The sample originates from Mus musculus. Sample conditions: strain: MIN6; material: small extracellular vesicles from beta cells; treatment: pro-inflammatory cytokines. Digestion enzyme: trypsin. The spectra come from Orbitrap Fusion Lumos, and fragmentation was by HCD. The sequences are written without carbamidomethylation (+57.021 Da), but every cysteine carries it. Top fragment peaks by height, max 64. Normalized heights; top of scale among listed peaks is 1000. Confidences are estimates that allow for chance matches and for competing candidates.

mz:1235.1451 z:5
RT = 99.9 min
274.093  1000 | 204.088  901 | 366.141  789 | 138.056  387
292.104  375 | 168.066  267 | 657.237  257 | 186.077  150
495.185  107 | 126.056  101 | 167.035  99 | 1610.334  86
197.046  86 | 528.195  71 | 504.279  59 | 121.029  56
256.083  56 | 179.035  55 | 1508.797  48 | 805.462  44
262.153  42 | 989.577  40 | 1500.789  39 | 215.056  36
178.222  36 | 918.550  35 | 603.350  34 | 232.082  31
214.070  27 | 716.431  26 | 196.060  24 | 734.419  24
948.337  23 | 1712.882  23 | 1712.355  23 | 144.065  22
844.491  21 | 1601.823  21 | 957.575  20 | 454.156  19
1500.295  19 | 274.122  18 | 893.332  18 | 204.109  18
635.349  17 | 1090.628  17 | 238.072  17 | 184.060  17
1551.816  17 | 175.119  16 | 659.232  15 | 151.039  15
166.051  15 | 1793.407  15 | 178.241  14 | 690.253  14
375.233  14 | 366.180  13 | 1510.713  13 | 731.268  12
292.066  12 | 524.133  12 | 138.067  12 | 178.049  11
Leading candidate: VVHAVEVALATFNAESNGSYLQLVEISR with an N-glycan of about 3155 Da, composition not settled (fairly high)
Precursor neutral mass: 6170.689 Da
Labelled peaks: 138.056 [ox HexNAc fragment], 144.065 [ox HexNAc fragment], 168.066 [ox HexNAc-2H2O], 175.119 [y1], 186.077 [ox HexNAc-H2O], 204.088 [ox HexNAc], 262.153 [y2], 274.093 [ox NeuAc-H2O], 292.104 [ox NeuAc], 366.141 [ox HexHexNAc], 375.233 [y3], 504.279 [y4], 528.195 [ox Hex2HexNAc], 603.350 [y5], 635.349 [b6], 657.237 [ox HexHexNAcNeuAc], 716.431 [y6], 734.419 [b7], 805.462 [b8], 844.491 [y7], 918.550 [b9], 957.575 [y8], 989.577 [b10], 1090.628 [b11], 1508.797 [Y0++], 1551.816 [b15], 1610.334 [Y1++]